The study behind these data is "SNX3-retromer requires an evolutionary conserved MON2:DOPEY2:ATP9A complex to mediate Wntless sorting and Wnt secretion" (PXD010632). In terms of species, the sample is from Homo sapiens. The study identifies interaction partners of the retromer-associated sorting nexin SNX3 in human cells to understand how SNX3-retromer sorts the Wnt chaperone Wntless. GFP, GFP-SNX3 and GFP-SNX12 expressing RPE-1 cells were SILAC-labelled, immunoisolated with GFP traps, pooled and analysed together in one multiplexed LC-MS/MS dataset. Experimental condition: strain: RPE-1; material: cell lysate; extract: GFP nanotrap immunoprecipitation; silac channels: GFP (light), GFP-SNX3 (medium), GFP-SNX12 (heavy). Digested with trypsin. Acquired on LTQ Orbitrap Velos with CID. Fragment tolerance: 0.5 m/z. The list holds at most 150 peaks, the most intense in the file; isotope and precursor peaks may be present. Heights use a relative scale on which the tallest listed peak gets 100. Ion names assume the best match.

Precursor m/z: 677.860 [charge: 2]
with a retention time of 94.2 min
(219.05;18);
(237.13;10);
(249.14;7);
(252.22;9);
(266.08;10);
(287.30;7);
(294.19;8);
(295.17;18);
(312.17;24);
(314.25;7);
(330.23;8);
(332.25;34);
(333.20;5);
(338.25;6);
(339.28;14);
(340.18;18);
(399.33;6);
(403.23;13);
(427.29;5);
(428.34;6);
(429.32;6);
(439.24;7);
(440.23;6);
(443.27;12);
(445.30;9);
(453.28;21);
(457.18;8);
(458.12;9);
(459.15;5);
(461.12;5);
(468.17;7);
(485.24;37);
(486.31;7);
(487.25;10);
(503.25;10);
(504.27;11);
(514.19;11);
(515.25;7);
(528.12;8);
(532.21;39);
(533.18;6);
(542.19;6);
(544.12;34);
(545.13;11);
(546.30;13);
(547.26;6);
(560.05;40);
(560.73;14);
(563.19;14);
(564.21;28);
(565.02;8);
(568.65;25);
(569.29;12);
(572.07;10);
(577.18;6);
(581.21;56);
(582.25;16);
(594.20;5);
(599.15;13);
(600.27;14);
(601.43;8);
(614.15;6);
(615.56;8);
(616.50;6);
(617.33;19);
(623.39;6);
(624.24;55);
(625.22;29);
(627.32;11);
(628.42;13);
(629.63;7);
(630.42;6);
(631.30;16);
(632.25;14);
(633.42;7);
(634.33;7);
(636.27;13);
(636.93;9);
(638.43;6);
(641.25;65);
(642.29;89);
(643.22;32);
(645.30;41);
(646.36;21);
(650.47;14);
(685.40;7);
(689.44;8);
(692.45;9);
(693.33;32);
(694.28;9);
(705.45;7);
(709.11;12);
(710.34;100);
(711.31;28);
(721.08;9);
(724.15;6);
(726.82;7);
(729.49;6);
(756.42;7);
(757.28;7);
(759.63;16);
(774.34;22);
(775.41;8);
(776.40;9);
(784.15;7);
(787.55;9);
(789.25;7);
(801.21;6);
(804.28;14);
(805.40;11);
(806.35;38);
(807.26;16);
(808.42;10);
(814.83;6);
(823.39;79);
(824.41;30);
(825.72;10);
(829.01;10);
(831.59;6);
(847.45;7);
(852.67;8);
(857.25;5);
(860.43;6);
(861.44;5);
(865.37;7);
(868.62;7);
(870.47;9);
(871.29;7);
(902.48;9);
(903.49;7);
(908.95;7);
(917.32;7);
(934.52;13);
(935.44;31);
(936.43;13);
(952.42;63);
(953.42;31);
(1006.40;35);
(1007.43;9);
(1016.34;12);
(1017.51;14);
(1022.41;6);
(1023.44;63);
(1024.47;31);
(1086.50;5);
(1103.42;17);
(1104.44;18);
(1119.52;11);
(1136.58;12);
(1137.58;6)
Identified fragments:
252.22  y2
339.28  y3
453.28  y4
581.21  y5
710.34  y6
823.39  y7
952.42  y8
1023.44  y9
1136.58  y10
642.29  y11++
219.05  b2
332.25  b3
403.23  b4
532.21  b5
645.30  b6
774.34  b7
902.48  b8
1103.42  b10
564.21  y5-NH3
1119.52  y10-NH3
514.19  b5-H2O
627.32  b6-H2O
756.42  b7-H2O
1086.50  b10-NH3
504.27  a5
533.18  b5 isotope
565.02  y5-NH3 isotope
582.25  y5 isotope
646.36  b6 isotope
711.31  y6 isotope
775.41  b7 isotope
824.41  y7 isotope
903.49  b8 isotope
953.42  y8 isotope
1024.47  y9 isotope
1137.58  y10 isotope
Top hit: AFLAELEQNSPK[Label:13C(6)15N(2)] (0.99)
PTMs: a heavy SILAC label on K12 | Chemical formula: C54[13C]6H95N13[15N]2O20 | Backbone bonds with an ion: 10 of 11 | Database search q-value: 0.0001